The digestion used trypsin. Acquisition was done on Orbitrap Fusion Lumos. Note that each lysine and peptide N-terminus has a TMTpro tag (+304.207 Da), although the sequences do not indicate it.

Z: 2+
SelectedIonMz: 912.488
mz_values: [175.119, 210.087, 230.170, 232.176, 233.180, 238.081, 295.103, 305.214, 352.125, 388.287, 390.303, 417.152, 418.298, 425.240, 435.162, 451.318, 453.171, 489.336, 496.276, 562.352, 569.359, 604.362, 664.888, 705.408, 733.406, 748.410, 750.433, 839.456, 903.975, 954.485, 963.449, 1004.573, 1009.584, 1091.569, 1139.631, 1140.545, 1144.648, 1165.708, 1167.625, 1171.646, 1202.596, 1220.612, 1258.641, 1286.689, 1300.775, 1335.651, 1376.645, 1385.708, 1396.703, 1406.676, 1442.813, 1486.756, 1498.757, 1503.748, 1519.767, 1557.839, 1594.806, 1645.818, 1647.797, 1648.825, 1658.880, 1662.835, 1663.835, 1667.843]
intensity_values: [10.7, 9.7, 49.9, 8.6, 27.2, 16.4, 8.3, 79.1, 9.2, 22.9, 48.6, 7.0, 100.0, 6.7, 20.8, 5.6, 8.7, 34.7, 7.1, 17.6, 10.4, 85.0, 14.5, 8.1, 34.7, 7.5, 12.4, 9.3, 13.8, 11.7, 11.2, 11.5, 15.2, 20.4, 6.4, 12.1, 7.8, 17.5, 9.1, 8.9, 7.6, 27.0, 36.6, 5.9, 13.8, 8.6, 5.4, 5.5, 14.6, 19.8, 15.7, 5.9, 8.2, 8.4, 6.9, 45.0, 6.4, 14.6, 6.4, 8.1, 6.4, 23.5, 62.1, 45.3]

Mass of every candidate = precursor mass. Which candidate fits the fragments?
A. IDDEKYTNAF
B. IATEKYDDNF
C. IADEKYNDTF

Pick C, IADEKYNDTF. Tally of matched b and y ions: 3 for A, 5 for B and 13 for C.

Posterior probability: 0.99
Labelled peaks: 1091.569: y6, 1220.612: y7, 1335.651: y8, 1406.676: y9, 418.298: b1, 489.336: b2, 604.362: b3, 733.406: b4, 1165.708: b5, 664.888: b6^2+, 1442.813: b7, 1557.839: b8, 1658.880: b9, 1202.596: y7-H2O, 390.303: a1, 705.408: a4, 903.975: prec-NH3^2+, 562.352: int(EK), 839.456: int(EKYN), 305.214: cleaved tag